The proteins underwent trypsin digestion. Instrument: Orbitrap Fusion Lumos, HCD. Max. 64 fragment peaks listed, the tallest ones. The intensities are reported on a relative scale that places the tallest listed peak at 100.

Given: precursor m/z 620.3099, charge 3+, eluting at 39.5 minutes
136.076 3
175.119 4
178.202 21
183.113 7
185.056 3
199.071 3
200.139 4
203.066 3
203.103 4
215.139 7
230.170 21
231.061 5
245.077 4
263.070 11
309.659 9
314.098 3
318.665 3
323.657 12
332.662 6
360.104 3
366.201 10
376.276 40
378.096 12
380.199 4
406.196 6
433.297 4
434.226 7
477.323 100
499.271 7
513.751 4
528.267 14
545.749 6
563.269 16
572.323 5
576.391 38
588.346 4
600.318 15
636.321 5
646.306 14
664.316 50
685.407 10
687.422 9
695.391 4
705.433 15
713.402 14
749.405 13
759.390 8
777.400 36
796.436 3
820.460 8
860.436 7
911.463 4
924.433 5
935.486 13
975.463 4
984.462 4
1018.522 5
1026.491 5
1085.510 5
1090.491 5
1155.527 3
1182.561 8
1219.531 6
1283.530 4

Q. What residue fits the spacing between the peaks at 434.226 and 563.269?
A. With a residue mass of 129.043, glutamate (E) matches the gap of 129.043.

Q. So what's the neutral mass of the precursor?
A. 1857.908 Da [(m/z − 1.00728) × 3].

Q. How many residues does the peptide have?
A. Its length is 12 residues.

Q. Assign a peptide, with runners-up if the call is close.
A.
1. [TMT6plex]-GM[Oxidation]ETIM[Oxidation]DDEVTK[TMT6plex]: 0.99

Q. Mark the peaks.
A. 376.276 (y1), 477.323 (y2), 576.391 (y3), 705.433 (y4), 820.460 (y5), 935.486 (y6), 434.226 (b2), 563.269 (b3), 664.316 (b4), 777.400 (b5), 924.433 (b6), 1283.530 (b9), 687.422 (y4-H2O), 1018.522 (y7-CH4SO), 499.271 (b3-CH4SO), 600.318 (b4-CH4SO), 646.306 (b4-H2O), 713.402 (b5-CH4SO), 759.390 (b5-H2O), 860.436 (b6-CH4SO), 975.463 (b7-CH4SO), 1090.491 (b8-CH4SO), 1219.531 (b9-CH4SO), 636.321 (a4), 749.405 (a5), 203.066 (DD-CO internal), 215.139 (TI internal), 231.061 (DD internal), 245.077 (DE internal), 263.070 (M[Oxidation]D internal), 360.104 (DDE internal), 378.096 (M[Oxidation]DD internal), 230.170 (whole tag)

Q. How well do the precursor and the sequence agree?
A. Referenced to the computed m/z of 620.3108, the error is -1.4 ppm.